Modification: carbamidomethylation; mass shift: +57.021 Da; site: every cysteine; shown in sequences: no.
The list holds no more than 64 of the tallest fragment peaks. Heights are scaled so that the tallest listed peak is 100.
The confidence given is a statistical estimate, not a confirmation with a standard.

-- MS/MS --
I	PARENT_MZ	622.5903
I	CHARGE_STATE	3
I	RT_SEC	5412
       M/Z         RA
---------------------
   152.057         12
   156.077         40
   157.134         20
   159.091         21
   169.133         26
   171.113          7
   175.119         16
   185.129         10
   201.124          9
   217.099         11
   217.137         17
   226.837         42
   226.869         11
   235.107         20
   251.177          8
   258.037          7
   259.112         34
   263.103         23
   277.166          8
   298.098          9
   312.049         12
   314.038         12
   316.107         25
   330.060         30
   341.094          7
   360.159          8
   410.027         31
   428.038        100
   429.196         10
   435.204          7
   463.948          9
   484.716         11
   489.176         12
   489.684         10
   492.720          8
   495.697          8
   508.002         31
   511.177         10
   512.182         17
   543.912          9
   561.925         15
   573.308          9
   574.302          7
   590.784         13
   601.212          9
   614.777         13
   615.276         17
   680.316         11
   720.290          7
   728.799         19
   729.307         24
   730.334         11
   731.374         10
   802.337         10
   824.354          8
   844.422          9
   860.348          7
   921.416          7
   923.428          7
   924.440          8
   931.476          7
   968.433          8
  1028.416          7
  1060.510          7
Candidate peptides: {"FDFPDRDDENWLCH": 0.99}
Formula: C82H108N22O27S
Precursor error: +0.8 ppm
Intensity explained: 25%
Backbone bonds with an ion: 7 of 13
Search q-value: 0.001
Protein: Succinate dehydrogenase flavoprotein subunit (sdhA, P0AC43)
Protein positions: 543-556
Precursor neutral mass: 1864.749 Da
Peptide ends: one end was not made by the enzyme
Order not shown by the fragments: F1-D2, P4-E9
Fragment assignments: y1 at 156.077, W immonium at 159.091, a2 at 235.107, b2 at 263.103, y2-H2O at 298.098, y2 at 316.107, DFP internal at 360.159, y3 at 429.196, b8-H2O++ at 495.697, y4 at 615.276, y11-NH3++ at 720.290, y11++ at 728.799, y5 at 729.307, y12++ at 802.337

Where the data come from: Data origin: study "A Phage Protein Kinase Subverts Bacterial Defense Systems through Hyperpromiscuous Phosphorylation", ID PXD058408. Organism of origin: Escherichia coli. Conditions of this sample: material: cells. Proteolysis was carried out with trypsin. Fragmentation used: HCD.